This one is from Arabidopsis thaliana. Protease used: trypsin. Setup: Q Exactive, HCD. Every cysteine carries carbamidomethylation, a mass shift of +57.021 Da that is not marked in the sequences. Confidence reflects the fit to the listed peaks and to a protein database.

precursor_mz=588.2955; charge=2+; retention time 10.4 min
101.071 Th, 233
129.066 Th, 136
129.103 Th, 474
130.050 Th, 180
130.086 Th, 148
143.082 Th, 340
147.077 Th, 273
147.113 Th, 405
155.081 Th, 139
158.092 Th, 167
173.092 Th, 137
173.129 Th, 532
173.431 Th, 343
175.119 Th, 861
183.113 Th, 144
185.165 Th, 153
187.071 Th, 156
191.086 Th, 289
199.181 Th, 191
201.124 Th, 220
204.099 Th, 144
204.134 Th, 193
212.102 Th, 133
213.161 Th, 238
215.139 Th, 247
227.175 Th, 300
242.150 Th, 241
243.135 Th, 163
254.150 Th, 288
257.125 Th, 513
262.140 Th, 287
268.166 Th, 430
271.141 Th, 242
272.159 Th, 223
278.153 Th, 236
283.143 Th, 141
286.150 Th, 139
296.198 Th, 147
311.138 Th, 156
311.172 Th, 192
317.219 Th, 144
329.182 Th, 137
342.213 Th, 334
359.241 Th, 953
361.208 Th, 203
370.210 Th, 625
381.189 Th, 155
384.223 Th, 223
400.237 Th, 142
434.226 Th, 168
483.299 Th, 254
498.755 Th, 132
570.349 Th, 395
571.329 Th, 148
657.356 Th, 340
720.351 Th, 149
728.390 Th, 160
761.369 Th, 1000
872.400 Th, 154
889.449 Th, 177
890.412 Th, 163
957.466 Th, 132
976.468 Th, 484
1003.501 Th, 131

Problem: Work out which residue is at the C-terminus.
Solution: K = lysine.

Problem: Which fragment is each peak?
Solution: y1-H2O at 129.103 | y1-NH3 at 130.086 | y1 at 147.113 | b2-H2O at 155.081 | b2 at 173.092 | y2-NH3 at 201.124 | b3-H2O at 268.166 | y3-H2O at 329.182 | y7++ at 381.189 | y4 at 434.226 | y7 at 761.369 | y8-H2O at 872.400 | y8 at 890.412 | y9 at 1003.501

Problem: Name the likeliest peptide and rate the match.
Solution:
* ATLEPTESEAK (99%)

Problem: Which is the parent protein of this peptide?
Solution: Probable protein arginine N-methyltransferase 3 (PRMT3, Q0WVD6), residues 475 to 485; number of other genes with the same peptide: 2.